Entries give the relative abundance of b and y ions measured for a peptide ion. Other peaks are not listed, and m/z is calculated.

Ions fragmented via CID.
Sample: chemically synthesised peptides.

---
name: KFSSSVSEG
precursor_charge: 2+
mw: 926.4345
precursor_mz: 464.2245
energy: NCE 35
ions:
  - mz: 205.082
    intensity: 14
    annotation: "y2"
  - mz: 276.171
    intensity: 10
    annotation: "b2"
  - mz: 292.114
    intensity: 49
    annotation: "y3"
  - mz: 318.671
    intensity: 3
    annotation: "b6^2"
  - mz: 362.187
    intensity: 9
    annotation: "b7^2"
  - mz: 363.203
    intensity: 12
    annotation: "b3"
  - mz: 391.182
    intensity: 20
    annotation: "y4"
  - mz: 426.709
    intensity: 100
    annotation: "b8^2"
  - mz: 450.235
    intensity: 14
    annotation: "b4"
  - mz: 478.214
    intensity: 7
    annotation: "y5"
  - mz: 537.267
    intensity: 13
    annotation: "b5"
  - mz: 565.246
    intensity: 10
    annotation: "y6"
  - mz: 636.335
    intensity: 100
    annotation: "b6"
  - mz: 652.278
    intensity: 9
    annotation: "y7"
  - mz: 723.367
    intensity: 59
    annotation: "b7"
  - mz: 799.347
    intensity: 12
    annotation: "y8"
  - mz: 852.410
    intensity: 12
    annotation: "b8"

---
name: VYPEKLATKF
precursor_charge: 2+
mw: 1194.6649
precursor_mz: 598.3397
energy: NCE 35
ions:
  - mz: 263.139
    intensity: 9
    annotation: "b2"
  - mz: 294.181
    intensity: 1
    annotation: "y2"
  - mz: 395.229
    intensity: 1
    annotation: "y3"
  - mz: 451.753
    intensity: 2
    annotation: "b8^2"
  - mz: 466.266
    intensity: 3
    annotation: "y4"
  - mz: 467.274
    intensity: 100
    annotation: "y8^2"
  - mz: 515.800
    intensity: 4
    annotation: "b9^2"
  - mz: 548.805
    intensity: 9
    annotation: "y9^2"
  - mz: 579.350
    intensity: 2
    annotation: "y5"
  - mz: 707.445
    intensity: 3
    annotation: "y6"
  - mz: 801.451
    intensity: 2
    annotation: "b7"
  - mz: 836.488
    intensity: 1
    annotation: "y7"
  - mz: 902.498
    intensity: 4
    annotation: "b8"
  - mz: 933.540
    intensity: 43
    annotation: "y8"
  - mz: 1030.593
    intensity: 1
    annotation: "b9"

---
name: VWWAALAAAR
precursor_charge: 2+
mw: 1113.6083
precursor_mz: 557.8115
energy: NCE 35
ions:
  - mz: 175.119
    intensity: 4
    annotation: "y1"
  - mz: 246.156
    intensity: 9
    annotation: "y2"
  - mz: 286.155
    intensity: 34
    annotation: "b2"
  - mz: 286.679
    intensity: 4
    annotation: "y6^2"
  - mz: 317.193
    intensity: 28
    annotation: "y3"
  - mz: 388.230
    intensity: 33
    annotation: "y4"
  - mz: 415.238
    intensity: 5
    annotation: "y8^2"
  - mz: 472.234
    intensity: 13
    annotation: "b3"
  - mz: 501.314
    intensity: 26
    annotation: "y5"
  - mz: 508.277
    intensity: 9
    annotation: "y9^2"
  - mz: 543.271
    intensity: 23
    annotation: "b4"
  - mz: 572.352
    intensity: 28
    annotation: "y6"
  - mz: 614.309
    intensity: 16
    annotation: "b5"
  - mz: 643.389
    intensity: 26
    annotation: "y7"
  - mz: 727.393
    intensity: 25
    annotation: "b6"
  - mz: 798.430
    intensity: 25
    annotation: "b7"
  - mz: 829.468
    intensity: 100
    annotation: "y8"
  - mz: 869.467
    intensity: 14
    annotation: "b8"
  - mz: 940.504
    intensity: 4
    annotation: "b9"